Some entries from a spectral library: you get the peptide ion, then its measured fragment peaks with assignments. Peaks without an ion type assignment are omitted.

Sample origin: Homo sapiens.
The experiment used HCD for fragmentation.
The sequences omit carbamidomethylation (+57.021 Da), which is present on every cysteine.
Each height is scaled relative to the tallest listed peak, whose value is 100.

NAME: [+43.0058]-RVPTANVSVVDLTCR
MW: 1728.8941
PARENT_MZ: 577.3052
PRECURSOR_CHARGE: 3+
Ion m/z | rel. int. | Ion
763.376 | 100 | y6
682.360 | 91 | b6
664.305 | 86 | y5
757.392 | 58 | y14-NH3²⁺
949.473 | 56 | y8
850.449 | 46 | b8-H2O
549.281 | 42 | y4
568.318 | 33 | b5
862.448 | 26 | y7
868.460 | 25 | b8
436.196 | 24 | y3
608.314 | 23 | y11-H2O²⁺
425.728 | 21 | b8-H2O²⁺
753.433 | 18 | a7
175.118 | 18 | y1
497.281 | 17 | b4
781.429 | 14 | b7
187.107 | 13 | internal VS
Est. probability: 0.99

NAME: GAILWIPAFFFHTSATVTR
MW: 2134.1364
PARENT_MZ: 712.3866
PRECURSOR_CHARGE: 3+
Ion m/z | rel. int. | Ion
741.380 | 100 | y13²⁺
242.150 | 47 | b3
872.457 | 34 | y8
735.399 | 27 | y7
1019.527 | 26 | y9
300.170 | 23 | internal LW
798.423 | 21 | y14²⁺ iso1
272.175 | 21 | internal LW-CO
797.921 | 20 | y14²⁺
1481.747 | 17 | y13
316.166 | 17 | internal PAF
1166.593 | 16 | y10
634.351 | 14 | y6
541.314 | 14 | b5
355.234 | 13 | b4
169.097 | 12 | internal PA
657.336 | 12 | y11²⁺
732.376 | 12 | y13-H2O²⁺
463.234 | 10 | internal PAFF
141.102 | 8 | internal PA-CO
513.317 | 8 | a5
610.304 | 7 | internal PAFFF
159.092 | 7 | Imm-W
692.853 | 7 | y12²⁺
327.239 | 6 | a4
747.364 | 6 | internal PAFFFH
1313.662 | 5 | y11
436.732 | 4 | y8²⁺
1384.691 | 4 | y12
413.254 | 4 | internal ILW
654.399 | 4 | b6
120.081 | 4 | Imm-F
Est. probability: 0.99

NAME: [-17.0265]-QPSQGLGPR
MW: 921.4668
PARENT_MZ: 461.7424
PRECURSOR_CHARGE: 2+
Ion m/z | rel. int. | Ion
499.301 | 100 | y5
329.195 | 97 | y3
481.207 | 41 | b5
209.093 | 33 | b2
216.099 | 25 | internal SQ
714.393 | 23 | y7
610.334 | 20 | y6-NH3
181.098 | 20 | a2
442.279 | 19 | y4
175.120 | 18 | y1
272.173 | 17 | y2
312.167 | 12 | y3-NH3
273.120 | 11 | internal SQG
313.150 | 8 | internal PSQ
697.369 | 8 | y7-NH3
295.141 | 6 | internal PSQ-H2O
198.088 | 6 | internal SQ-H2O
424.185 | 6 | b4
464.183 | 6 | b5-NH3
627.358 | 5 | y6
255.145 | 5 | y2-NH3
482.275 | 4 | y5-NH3
Est. probability: 0.99

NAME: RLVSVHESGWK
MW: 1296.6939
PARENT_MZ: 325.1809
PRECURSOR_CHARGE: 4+
Ion m/z | rel. int. | Ion
270.193 | 100 | b2
242.198 | 62 | a2
372.177 | 50 | y6²⁺
110.072 | 36 | Imm-H
743.348 | 21 | y6
606.289 | 21 | y5
159.092 | 20 | Imm-W
465.228 | 18 | y8²⁺
129.103 | 17 | y1-H2O
477.246 | 17 | y4
130.087 | 17 | y1-NH3
267.109 | 16 | internal HE
147.113 | 16 | y1
341.266 | 10 | a3
112.088 | 10 | Imm-R-NH3
369.261 | 9 | b3
421.712 | 7 | y7²⁺
390.212 | 6 | y3
411.160 | 4 | internal HESG
588.280 | 4 | y5-H2O
249.098 | 3 | internal HE-H2O
453.207 | 3 | internal SVHE
253.166 | 3 | b2-NH3
725.332 | 3 | y6-H2O
Est. probability: 0.99